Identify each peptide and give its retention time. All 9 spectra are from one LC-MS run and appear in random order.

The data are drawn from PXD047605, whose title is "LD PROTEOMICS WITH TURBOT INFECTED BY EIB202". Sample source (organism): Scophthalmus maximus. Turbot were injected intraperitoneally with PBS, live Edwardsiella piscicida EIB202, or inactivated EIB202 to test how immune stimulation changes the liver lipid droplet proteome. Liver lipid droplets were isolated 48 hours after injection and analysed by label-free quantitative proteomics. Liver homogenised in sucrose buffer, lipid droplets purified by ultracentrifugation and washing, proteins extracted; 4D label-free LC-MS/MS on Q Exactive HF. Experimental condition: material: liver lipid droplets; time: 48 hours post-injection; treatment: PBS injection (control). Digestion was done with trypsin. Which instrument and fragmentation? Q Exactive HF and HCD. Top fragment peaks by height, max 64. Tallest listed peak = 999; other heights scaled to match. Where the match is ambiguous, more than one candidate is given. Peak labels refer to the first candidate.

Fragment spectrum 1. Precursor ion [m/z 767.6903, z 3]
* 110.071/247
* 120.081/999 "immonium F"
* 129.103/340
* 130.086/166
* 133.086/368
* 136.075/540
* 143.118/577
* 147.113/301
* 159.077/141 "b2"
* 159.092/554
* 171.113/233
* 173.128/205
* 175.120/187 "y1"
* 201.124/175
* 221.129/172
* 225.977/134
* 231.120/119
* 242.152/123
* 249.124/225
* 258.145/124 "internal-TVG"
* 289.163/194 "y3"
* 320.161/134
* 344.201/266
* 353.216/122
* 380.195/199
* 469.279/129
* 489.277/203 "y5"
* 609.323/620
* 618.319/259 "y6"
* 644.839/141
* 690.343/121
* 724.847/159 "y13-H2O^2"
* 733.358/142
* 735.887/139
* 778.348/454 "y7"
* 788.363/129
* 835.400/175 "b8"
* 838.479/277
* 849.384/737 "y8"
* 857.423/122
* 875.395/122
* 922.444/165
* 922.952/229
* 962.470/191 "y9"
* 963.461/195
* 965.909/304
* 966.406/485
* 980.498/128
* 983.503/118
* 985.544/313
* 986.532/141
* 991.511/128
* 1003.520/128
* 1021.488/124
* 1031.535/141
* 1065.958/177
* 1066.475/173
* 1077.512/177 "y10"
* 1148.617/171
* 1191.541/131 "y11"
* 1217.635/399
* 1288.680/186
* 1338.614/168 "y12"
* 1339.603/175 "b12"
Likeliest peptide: ASAETDFLQFNDLAC[+57.0215]ETVGGR 0.99
Elution time: 64.9 minutes

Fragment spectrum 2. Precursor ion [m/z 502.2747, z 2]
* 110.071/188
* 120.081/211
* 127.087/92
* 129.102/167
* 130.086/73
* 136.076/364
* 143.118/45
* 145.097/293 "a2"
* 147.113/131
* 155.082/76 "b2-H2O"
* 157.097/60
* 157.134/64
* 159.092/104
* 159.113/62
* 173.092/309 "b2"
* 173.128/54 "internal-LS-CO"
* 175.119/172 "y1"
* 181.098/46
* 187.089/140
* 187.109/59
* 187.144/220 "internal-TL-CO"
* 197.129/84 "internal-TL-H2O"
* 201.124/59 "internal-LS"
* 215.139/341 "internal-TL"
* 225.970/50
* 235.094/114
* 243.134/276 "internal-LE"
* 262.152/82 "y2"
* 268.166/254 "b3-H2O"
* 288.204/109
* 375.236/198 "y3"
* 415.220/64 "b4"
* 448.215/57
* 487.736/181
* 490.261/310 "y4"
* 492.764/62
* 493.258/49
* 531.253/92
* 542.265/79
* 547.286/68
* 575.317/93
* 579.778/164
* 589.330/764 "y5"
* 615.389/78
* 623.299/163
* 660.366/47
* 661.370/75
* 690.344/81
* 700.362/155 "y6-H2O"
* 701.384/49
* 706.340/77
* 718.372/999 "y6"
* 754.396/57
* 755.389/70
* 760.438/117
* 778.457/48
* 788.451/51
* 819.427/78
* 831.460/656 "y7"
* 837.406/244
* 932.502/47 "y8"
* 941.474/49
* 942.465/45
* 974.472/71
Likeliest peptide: ATLEVDLSR 0.99
Elution time: 27.3 minutes

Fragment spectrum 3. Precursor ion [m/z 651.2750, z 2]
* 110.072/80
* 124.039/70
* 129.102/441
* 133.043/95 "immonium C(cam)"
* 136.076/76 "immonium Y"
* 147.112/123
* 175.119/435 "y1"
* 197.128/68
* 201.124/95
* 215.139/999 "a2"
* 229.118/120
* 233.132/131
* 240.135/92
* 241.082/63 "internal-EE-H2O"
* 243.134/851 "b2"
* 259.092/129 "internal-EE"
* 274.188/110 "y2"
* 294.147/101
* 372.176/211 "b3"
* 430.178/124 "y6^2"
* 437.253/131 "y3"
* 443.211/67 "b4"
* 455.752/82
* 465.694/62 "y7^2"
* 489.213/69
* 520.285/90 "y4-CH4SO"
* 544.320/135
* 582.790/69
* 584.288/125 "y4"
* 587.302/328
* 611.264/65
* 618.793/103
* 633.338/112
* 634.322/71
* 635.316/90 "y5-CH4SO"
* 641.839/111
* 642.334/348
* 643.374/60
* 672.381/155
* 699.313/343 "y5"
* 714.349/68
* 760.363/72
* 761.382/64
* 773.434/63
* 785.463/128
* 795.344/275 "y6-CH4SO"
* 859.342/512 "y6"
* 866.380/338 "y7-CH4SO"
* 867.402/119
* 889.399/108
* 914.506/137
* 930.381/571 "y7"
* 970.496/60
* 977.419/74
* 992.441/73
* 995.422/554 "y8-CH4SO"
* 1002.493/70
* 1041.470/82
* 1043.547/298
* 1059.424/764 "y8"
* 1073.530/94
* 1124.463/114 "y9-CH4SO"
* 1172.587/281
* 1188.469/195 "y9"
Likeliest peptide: LEEAC[+57.0215]DM[+15.9949]YVR 0.90
Likely co-fragmented peptide: KEEELQNALAR, charge 2, m/z 650.85; its peaks: 544.320 (y5) | 672.381 (y6) | 785.463 (y7) | 914.506 (y8) | 1043.547 (y9) | 1172.587 (y10)
Elution time: 11.8 minutes

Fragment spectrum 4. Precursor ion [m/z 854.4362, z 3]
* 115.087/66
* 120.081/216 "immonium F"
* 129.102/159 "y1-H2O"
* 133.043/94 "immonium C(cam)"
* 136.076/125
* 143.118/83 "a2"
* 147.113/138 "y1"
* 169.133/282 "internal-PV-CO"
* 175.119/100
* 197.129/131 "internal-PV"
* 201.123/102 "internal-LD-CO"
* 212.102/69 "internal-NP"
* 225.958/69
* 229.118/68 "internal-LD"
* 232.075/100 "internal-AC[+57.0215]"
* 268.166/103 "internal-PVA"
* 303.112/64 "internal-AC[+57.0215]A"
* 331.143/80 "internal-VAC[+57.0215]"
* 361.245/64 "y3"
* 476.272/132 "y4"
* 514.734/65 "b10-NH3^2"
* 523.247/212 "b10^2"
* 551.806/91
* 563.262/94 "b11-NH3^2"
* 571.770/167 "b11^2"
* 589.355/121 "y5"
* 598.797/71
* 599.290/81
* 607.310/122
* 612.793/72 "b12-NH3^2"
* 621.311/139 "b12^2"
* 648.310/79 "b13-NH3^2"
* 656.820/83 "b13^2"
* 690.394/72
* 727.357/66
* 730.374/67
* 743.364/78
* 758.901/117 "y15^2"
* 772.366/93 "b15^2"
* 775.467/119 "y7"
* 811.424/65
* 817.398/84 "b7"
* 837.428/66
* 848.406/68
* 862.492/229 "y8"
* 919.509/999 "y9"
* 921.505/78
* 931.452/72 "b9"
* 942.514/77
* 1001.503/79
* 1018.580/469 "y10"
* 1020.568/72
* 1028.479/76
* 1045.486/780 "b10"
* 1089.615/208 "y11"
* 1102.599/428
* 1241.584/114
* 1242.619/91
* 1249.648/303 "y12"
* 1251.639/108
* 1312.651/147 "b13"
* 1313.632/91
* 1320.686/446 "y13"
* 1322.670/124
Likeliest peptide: GIHFNTFGGNPVAC[+57.0215]AVGSSVLDTIK 0.99
Elution time: 68.8 minutes

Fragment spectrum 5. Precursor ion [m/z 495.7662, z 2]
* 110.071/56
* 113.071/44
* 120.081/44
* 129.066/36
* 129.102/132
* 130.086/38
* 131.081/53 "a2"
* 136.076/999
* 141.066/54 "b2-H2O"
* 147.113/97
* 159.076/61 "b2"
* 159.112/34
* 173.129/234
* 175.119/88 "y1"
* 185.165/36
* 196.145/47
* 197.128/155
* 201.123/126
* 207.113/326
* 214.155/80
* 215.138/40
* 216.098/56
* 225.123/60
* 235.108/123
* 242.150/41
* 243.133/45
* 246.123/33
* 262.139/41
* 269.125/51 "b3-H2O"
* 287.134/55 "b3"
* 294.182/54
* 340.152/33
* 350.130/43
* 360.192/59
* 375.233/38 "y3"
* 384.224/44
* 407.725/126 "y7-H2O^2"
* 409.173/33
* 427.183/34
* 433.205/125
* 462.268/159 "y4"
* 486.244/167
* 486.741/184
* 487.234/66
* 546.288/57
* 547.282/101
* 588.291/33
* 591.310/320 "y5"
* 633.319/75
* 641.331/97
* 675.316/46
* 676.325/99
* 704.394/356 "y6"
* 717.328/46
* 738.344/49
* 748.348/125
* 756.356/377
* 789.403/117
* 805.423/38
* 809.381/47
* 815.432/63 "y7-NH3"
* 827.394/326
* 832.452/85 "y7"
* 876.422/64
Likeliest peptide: ASQLESVTR 0.99
Likely co-fragmented peptide: QLDSLGNDK, charge 2, m/z 495.25; its peaks: 147.113 (y1) | 242.150 (b2) | 262.139 (y2) | 433.205 (y4) | 546.288 (y5) | 633.319 (y6) | 748.348 (y7)
Elution time: 10.9 minutes

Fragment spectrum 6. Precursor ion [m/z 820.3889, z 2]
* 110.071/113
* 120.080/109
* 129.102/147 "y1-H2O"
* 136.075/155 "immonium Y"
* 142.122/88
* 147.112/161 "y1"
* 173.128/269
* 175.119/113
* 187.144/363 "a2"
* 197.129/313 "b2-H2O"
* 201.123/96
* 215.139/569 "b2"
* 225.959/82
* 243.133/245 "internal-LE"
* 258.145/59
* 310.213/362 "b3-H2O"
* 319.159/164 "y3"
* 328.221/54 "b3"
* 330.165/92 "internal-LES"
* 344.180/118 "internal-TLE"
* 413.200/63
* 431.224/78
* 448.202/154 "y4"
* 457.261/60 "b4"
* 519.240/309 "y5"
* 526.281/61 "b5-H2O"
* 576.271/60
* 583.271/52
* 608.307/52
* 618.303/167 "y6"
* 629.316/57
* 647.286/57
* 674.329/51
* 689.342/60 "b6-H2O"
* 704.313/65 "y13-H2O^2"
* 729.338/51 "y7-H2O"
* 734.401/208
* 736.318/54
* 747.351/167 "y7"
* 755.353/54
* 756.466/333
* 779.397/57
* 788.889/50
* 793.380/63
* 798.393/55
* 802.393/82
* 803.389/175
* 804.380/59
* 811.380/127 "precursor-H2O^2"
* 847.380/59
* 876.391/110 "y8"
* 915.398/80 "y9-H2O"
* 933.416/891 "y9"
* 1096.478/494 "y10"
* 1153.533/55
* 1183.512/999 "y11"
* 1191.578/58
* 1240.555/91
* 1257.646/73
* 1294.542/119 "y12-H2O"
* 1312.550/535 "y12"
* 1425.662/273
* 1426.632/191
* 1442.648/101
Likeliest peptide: LTLESYGEEVAEGDK 0.99
Elution time: 36.5 minutes

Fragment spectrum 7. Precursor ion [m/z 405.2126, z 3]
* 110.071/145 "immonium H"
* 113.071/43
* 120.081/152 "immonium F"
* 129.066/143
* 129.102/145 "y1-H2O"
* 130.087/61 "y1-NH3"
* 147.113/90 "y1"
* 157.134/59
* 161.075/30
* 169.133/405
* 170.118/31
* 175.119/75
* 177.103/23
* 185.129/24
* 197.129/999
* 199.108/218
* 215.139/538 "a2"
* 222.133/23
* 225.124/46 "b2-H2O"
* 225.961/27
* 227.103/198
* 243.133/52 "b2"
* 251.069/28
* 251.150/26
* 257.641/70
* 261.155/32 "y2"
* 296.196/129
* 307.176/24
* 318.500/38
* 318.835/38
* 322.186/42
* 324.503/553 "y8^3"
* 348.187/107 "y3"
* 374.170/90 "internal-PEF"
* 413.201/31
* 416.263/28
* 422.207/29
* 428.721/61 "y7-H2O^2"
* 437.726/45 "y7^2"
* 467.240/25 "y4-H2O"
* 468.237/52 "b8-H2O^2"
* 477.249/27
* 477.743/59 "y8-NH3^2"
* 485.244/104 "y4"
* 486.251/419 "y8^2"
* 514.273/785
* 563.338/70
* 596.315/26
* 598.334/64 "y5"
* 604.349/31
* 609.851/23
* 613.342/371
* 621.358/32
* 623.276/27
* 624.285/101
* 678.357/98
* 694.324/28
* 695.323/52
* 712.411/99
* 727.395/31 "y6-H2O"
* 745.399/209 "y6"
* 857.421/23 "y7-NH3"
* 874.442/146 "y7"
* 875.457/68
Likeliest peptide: EIPEFLHSNK 0.99
Elution time: 25.2 minutes

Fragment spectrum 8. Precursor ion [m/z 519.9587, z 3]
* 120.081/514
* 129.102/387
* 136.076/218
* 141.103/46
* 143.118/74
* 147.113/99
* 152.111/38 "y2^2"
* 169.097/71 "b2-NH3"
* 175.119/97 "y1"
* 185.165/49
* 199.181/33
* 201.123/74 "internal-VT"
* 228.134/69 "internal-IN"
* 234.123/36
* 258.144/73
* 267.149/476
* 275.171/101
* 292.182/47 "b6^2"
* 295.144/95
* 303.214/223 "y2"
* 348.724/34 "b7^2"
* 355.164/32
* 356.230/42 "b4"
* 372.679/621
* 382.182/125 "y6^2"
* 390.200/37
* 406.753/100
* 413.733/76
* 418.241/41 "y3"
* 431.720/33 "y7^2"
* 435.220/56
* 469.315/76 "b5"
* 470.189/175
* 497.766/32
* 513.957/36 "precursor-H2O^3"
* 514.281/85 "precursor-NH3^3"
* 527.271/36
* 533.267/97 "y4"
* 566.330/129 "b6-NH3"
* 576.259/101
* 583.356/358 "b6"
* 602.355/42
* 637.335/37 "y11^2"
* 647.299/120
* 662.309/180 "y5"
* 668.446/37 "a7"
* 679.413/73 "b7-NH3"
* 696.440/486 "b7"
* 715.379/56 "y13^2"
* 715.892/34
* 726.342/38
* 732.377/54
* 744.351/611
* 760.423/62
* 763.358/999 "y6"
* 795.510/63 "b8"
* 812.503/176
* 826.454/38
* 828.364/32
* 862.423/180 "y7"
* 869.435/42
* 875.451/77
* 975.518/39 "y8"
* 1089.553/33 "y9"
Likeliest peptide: KGVAINLVTEDDKR 0.99
Elution time: 17.0 minutes

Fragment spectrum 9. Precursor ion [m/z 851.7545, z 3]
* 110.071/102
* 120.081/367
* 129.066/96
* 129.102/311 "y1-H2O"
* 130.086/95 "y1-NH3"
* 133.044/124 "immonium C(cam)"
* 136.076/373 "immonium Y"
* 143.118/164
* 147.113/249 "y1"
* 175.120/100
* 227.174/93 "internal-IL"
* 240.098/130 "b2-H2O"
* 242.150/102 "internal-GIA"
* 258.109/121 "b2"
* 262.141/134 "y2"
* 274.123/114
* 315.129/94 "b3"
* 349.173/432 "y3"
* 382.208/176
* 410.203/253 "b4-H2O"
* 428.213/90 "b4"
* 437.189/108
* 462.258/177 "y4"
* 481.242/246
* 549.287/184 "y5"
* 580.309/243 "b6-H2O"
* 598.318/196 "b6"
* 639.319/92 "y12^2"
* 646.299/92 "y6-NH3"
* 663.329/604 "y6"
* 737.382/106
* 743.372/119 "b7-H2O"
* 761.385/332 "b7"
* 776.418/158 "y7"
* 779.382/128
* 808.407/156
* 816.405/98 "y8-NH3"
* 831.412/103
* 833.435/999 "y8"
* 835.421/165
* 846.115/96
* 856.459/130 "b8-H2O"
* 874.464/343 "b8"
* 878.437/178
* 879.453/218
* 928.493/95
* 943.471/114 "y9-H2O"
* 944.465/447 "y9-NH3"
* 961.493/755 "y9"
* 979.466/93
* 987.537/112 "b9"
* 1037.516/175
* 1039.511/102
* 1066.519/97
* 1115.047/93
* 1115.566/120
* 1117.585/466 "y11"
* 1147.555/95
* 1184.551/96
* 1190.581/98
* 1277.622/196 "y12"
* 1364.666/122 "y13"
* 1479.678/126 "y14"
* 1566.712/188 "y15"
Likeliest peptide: EQGIAVYILSDSC[+57.0215]GVQGINSLSDK 0.99
Elution time: 67.2 minutes